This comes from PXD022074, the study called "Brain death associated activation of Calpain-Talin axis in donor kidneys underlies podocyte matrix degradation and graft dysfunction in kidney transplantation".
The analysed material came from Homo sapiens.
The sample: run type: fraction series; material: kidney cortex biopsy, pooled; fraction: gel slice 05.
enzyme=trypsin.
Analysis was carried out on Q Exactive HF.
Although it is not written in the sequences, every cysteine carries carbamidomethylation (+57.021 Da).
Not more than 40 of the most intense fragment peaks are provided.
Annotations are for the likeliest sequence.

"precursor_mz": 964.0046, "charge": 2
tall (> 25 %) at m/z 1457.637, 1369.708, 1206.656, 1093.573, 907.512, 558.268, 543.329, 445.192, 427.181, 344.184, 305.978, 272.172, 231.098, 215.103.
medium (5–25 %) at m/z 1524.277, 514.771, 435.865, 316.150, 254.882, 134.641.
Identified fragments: 1369.71 is y12 | 1093.57 is y10 | 1206.66 is y11 | 427.18 is b4-H2O | 445.19 is b4 | 231.10 is int(TE) | 272.17 is y2 | 543.33 is y5 | 215.10 is b2 | 907.51 is y8 | 344.18 is int(TEL) | 316.15 is b3
Suggested sequence: DVTELYLEGNHLTAVPR (prob. 0.98)
Modifications: none
Molecular formula: C85H135N23O28
Monoisotopic mass: 1925.9847 Da
Matched intensity: 68%
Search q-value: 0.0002
Taxon: Homo sapiens